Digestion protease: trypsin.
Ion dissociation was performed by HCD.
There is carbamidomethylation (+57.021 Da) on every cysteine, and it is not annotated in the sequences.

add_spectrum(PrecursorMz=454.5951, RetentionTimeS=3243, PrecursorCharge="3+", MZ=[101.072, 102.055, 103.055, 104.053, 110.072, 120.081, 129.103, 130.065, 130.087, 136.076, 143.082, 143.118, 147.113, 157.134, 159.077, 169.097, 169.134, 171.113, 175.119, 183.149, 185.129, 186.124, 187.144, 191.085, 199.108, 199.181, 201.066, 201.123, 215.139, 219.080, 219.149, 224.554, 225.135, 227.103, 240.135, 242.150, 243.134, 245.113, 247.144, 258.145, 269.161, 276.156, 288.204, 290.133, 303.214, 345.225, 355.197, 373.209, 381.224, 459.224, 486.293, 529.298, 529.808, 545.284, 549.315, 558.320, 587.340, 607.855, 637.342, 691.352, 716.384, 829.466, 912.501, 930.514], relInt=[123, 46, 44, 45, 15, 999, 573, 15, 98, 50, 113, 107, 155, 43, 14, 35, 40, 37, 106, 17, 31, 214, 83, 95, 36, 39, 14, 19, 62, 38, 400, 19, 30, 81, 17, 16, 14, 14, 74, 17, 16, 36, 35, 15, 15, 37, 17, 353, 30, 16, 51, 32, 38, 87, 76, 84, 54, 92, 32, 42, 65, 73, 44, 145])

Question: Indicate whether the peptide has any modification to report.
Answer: The answer is no.

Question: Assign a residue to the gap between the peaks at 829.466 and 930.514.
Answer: Gap of 101.048 observed, consistent with residue mass 101.048 for threonine (T).

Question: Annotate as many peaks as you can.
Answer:
* 147.113 = y1 +K
* 276.156 = y2 +E
* 373.209 = y3 +P
* 486.293 = y4 +L
* 587.340 = y5 +T
* 716.384 = y6 +E
* 829.466 = y7 +L
* 930.514 = y8 +T
* 529.808 = y9^2 +K
* 558.320 = y10^2 +G
* 607.855 = y11^2 +V
* 247.144 = b2 +FV
* 129.103 = y1-18
* 130.087 = y1-17
* 258.145 = y2-18
* 355.197 = y3-18
* 912.501 = y8-18
* 549.315 = y10-18^2
* 219.149 = a2
* 186.124 = internal GK
* 187.144 = internal TL-28
* 199.108 = internal PE-28
* 215.139 = internal TL
* 227.103 = internal PE
* 243.134 = internal LE
* 102.055 = imm E
* 120.081 = imm F

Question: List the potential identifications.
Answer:
1. FVGKTLETLPEK 0.99